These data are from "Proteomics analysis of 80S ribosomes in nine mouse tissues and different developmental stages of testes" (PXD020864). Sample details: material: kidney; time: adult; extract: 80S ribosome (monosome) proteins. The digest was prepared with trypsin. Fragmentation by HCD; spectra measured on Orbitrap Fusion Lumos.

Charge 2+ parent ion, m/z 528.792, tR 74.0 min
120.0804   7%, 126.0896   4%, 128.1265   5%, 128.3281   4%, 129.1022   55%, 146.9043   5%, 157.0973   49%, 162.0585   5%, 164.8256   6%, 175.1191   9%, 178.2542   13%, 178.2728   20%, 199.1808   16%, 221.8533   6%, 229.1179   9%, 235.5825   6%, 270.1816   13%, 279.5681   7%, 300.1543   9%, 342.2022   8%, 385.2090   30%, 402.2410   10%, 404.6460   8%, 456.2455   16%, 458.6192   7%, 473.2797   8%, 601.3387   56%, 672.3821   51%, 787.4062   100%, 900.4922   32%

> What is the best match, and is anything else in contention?
  (carb)-LLDAAGANLR (good, 90%)

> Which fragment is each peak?
| m/z | ion |
|---|---|
| 787.4062 | y8 |
| 601.3387 | y6 |
| 129.1022 | a1 |
| 672.3821 | y7 |
| 157.0973 | b1 |
| 900.4922 | y9 |
| 385.2090 | b3 |
| 456.2455 | b4 |
| 270.1816 | b2 |
| 402.2410 | y3 |
| 300.1543 | int LDA |
| 229.1179 | int LD |
| 175.1191 | y1 |
| 473.2797 | y4 |